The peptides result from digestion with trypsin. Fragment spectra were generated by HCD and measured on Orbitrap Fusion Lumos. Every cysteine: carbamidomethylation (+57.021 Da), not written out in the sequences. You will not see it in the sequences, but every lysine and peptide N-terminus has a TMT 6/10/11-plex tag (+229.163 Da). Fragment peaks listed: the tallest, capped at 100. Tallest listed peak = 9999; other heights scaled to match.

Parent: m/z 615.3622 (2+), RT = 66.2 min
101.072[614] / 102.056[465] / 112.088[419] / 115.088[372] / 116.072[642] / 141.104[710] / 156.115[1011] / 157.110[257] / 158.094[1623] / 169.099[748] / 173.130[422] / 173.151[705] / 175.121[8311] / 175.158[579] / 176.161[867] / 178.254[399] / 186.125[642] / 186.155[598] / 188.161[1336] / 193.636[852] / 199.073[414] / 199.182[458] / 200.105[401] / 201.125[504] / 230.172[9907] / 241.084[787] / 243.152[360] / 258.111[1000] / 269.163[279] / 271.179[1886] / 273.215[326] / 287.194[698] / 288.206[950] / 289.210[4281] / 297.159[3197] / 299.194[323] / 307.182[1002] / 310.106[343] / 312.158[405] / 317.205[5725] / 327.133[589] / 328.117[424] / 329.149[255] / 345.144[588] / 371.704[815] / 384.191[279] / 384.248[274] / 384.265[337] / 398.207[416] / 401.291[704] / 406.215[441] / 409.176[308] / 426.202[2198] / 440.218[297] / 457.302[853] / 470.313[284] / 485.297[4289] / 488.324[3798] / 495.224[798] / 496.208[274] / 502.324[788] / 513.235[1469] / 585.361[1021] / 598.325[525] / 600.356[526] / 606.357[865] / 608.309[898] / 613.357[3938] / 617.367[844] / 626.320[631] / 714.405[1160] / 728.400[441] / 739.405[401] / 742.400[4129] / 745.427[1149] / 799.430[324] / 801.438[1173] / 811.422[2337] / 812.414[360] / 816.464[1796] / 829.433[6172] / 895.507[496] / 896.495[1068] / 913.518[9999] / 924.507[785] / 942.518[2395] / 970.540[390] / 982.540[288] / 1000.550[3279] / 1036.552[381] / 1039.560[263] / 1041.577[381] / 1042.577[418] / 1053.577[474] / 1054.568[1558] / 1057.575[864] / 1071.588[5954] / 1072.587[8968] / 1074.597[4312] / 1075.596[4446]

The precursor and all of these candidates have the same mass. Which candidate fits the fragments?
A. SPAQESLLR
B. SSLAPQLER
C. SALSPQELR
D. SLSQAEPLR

Answer: A
Matching b and y ions: 14 for A, 3 for B, 5 for C and 5 for D.

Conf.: 0.99
Fragment assignments:
y1	175.121
y2	288.206
y3	401.291
y4	488.324
y5	617.367
y6	745.427
y7	816.464
y8	913.518
b1	317.205
b3	485.297
b4	613.357
b5	742.400
b6	829.433
b7	942.518
y1-H2O	157.110
y1-NH3	158.094
y2-NH3	271.179
y3-NH3	384.265
y4-H2O	470.313
y6-NH3	728.400
y8-H2O	895.507
y8-NH3	896.495
b6-H2O	811.422
b6-NH3	812.414
b7-H2O	924.507
a1	289.210
a3	457.302
a4	585.361
a5	714.405
a6	801.438
p-H2O++	606.357
internal PA-CO	141.104
internal PA	169.099
internal SL-CO	173.130
internal AQ	200.105
internal SL	201.125
internal QE	258.111
internal PAQ	297.159
internal QES-H2O	327.133
internal AQE	329.149
internal QES	345.144
internal PAQE	426.202
internal PAQES	513.235
internal PAQESL	626.320
immonium Q	101.072
immonium E	102.056
immonium R-NH3	112.088
intact tag	230.172